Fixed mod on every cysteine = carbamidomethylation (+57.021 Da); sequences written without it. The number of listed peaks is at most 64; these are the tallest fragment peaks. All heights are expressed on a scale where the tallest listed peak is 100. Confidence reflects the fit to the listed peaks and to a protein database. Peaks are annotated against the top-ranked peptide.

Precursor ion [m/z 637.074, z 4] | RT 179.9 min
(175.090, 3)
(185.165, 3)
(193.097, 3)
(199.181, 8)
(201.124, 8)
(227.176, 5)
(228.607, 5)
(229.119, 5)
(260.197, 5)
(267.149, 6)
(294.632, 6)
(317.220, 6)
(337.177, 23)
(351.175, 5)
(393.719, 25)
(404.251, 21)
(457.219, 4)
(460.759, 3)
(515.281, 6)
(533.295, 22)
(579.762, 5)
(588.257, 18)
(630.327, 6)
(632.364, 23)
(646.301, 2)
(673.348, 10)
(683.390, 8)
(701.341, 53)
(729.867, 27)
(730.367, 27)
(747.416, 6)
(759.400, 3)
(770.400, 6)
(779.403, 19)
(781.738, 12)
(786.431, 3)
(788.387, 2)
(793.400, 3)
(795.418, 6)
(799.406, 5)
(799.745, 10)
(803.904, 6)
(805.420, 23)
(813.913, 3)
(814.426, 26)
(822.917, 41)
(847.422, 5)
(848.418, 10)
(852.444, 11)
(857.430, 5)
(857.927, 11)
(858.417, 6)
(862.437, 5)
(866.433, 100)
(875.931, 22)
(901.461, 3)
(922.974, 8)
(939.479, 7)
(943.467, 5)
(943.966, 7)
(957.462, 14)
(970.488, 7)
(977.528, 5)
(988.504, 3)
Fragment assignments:
| m/z | ion |
|---|---|
| 260.197 | y2 |
| 317.220 | y3 |
| 404.251 | y4 |
| 533.295 | y5 |
| 267.149 | y5^2 |
| 632.364 | y6 |
| 795.418 | y7 |
| 852.444 | y8 |
| 939.479 | y9 |
| 729.867 | y13^2 |
| 779.403 | y14^2 |
| 822.917 | y15^2 |
| 866.433 | y16^2 |
| 922.974 | y17^2 |
| 781.738 | y21^3 |
| 805.420 | y22^3 |
| 588.257 | b5 |
| 294.632 | b5^2 |
| 701.341 | b6 |
| 351.175 | b6^2 |
| 814.426 | b7 |
| 901.461 | b8 |
| 730.367 | b13^2 |
| 803.904 | b14^2 |
| 847.422 | b15^2 |
| 875.931 | b16^2 |
| 957.462 | b17^2 |
| 515.281 | y5-H2O |
| 770.400 | y14-H2O^2 |
| 813.913 | y15-H2O^2 |
| 857.430 | y16-H2O^2 |
| 857.927 | y16-NH3^2 |
| 228.607 | b4-NH3^2 |
| 970.488 | b9-H2O |
| 175.090 | a2 |
| 673.348 | a6 |
| 786.431 | a7 |
| 199.181 | int LL-CO |
| 201.124 | int LS |
| 227.176 | int LL |
| 229.119 | int DL |
| 457.219 | int ANRD |
Putative peptide: MANRDLLSSVSREFSGYVESGLK
Probability: 0.99
Alternatives: none close
Modifications: none
Monoisotopic mass: 2544.2642 Da
Bond coverage: 17 of 22
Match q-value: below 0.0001
Precursor neutral mass: 2544.267 Da
Order taken from the database: N3-D5, S11-E13, L22-K23

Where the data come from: Sample: Mus musculus. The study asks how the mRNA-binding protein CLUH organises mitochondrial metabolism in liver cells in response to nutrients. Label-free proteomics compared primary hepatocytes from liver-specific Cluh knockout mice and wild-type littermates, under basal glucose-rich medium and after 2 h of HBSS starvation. Experimental condition: material: primary hepatocytes; genotype: liver-specific Cluh knockout. Enzymatic digestion was performed using trypsin. Which instrument and fragmentation? Q Exactive and HCD.